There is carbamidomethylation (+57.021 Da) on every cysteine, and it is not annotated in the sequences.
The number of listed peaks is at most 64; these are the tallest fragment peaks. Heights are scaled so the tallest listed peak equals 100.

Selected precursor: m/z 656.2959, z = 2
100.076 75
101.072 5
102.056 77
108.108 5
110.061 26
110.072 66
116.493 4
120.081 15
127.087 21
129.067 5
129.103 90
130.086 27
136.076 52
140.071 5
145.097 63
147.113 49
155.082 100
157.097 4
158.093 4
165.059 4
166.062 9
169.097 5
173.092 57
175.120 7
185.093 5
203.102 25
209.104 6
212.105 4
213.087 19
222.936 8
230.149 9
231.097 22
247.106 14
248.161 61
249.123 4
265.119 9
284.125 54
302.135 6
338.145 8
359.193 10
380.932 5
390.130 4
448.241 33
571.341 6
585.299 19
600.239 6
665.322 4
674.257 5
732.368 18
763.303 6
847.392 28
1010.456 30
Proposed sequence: ATEYDFHAETK
Match probability: 99%
Molecular formula: C58H82N14O21
Calculated monoisotopic mass: 1310.5779 Da
Precursor mass error: -0.5 ppm
Explained intensity: 78%
Cleavages seen: 8 of 10
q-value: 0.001
Observed mass: 1310.577 Da
Peak annotations: 147.113: y1 +K | 248.161: y2 +T | 448.241: y4 +AE | 585.299: y5 +H | 732.368: y6 +F | 847.392: y7 +D | 1010.456: y8 +Y | 173.092: b2 +AT | 302.135: b3 +E | 129.103: y1-H2O | 130.086: y1-NH3 | 230.149: y2-H2O | 359.193: y3-H2O | 155.082: b2-H2O | 284.125: b3-H2O | 145.097: a2 | 203.102: int(TE-CO) | 209.104: int(HA) | 213.087: int(TE-H2O) | 231.097: int(TE) | 338.145: int(HAE) | 102.056: Imm-E | 110.072: Imm-H | 120.081: Imm-F | 136.076: Imm-Y

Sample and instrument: In terms of species, the sample is from Sordaria macrospora. Experimental condition: material: mycelium, biotin affinity-enriched proteins; medium: Biomalt maize medium. Proteolysis: trypsin. Data were collected on Q Exactive HF. Charge deconvolution was applied to those fragments whose charge was readable.